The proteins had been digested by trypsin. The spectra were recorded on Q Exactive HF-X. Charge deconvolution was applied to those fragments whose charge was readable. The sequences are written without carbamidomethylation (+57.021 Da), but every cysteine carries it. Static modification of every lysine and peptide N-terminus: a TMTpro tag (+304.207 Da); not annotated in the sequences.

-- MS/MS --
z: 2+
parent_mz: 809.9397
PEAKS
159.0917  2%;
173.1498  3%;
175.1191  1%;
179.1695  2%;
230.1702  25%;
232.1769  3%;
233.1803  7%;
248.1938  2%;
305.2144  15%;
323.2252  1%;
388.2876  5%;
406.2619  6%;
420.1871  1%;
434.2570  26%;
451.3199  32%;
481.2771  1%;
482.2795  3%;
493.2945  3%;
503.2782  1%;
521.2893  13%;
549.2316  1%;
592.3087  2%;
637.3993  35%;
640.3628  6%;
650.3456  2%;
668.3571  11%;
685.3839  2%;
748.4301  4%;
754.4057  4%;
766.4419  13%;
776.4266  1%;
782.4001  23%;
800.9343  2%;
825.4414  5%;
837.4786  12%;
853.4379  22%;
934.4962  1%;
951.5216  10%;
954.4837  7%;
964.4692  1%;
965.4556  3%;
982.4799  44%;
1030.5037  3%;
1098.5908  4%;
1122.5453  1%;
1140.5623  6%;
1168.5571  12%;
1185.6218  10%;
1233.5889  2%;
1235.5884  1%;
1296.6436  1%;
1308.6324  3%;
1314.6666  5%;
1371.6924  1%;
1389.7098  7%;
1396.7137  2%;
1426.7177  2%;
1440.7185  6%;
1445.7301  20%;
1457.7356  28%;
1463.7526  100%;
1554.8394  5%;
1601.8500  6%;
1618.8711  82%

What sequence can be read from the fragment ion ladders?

The precursor, m/z 809.9397 with charge state 2+, has neutral mass 1617.865 Da.

The y ladder begins at 19.018 (water plus a proton) and is read from the C-terminus:
y1 451.3199: +432.3021 = K(+304.21)
y2 637.3993: +186.0794 = W
y3 766.4419: +129.0426 = E
y4 837.4786: +71.0367 = A
y5 951.5216: +114.0430 = N
y6 1098.5908: +147.0692 = F
y7 1185.6218: +87.0310 = S
Subtracting the last y ion from MH+: 433.25 = E with the terminal +304.21

b ladder (N-terminus first), start = proton (1.007):
b1 434.2570: +433.2497 = E with the terminal +304.21
b2 521.2893: +87.0323 = S
b3 668.3571: +147.0678 = F
b4 782.4001: +114.0430 = N
b5 853.4379: +71.0378 = A
b6 982.4799: +129.0420 = E
b7 1168.5571: +186.0772 = W
The whole peptide (MH+ - H2O) lies 432.30 above the last b ion, matching K(+304.21)

Match = ESFNAEWK, mass (calc.) = 1617.865 Da.

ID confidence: 99%
Ions assigned: 159.0917 [W immonium], 305.2144 [tag ion], 406.2619 [a1], 420.1871 [int. SFNA], 434.2570 [b1], 451.3199 [y1], 493.2945 [a2], 503.2782 [b2-H2O], 521.2893 [b2], 637.3993 [y2], 640.3628 [a3], 650.3456 [b3-H2O], 668.3571 [b3], 748.4301 [y3-H2O], 754.4057 [a4], 766.4419 [y3], 782.4001 [b4], 800.9343 [parent-H2O++], 825.4414 [a5], 837.4786 [y4], 853.4379 [b5], 934.4962 [y5-NH3], 951.5216 [y5], 954.4837 [a6], 964.4692 [b6-H2O], 965.4556 [b6-NH3], 982.4799 [b6], 1098.5908 [y6], 1140.5623 [a7], 1168.5571 [b7], 1185.6218 [y7], 1618.8711 [parent]